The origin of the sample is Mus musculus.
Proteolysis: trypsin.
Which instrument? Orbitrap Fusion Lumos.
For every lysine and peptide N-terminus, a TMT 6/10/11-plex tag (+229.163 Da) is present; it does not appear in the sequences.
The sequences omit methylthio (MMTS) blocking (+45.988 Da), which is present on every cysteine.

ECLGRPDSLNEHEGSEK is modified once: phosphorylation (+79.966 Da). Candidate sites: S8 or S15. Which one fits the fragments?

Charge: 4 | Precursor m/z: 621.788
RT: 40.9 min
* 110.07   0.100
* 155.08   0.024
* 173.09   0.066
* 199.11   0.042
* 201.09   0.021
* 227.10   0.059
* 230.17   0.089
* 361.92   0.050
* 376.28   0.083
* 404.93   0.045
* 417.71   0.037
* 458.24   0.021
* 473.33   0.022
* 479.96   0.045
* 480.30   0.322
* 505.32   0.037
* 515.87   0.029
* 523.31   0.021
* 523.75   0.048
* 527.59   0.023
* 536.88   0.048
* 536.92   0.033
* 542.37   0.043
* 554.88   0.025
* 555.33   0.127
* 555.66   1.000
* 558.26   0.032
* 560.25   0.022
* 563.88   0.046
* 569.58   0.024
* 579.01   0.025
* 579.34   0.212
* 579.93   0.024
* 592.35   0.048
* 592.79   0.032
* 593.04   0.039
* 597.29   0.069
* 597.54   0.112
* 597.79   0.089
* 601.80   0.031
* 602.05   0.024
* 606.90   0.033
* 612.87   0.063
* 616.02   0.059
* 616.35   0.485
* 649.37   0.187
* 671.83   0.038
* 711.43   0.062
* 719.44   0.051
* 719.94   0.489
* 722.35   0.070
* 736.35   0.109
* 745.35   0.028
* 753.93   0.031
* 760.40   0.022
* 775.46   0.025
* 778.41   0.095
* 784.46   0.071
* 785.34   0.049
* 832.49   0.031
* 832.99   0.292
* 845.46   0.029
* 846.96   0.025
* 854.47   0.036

The site of modification is S8; the peptide is ECLGRPDS(ph)LNEHEGSEK. Compatible with y4 at 649.37, y5 at 778.41 and b11^2+ at 785.34: S8. Not compatible: S15.

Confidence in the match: 99%
Peak identities:
110.07,H immonium
230.17,whole tag
376.28,y1
417.71,b5^2+
458.24,y6^2+
505.32,y2
523.75,b7^2+
558.26,b8-98^2+
569.58,b12^3+
592.35,y3
597.29,precursor-98^4+
597.54,precursor-98^4+ isotope
597.79,precursor-98^4+ 2nd isotope
649.37,y4
671.83,b10-98^2+
736.35,b11-98^2+
760.40,y5-18
778.41,y5
785.34,b11^2+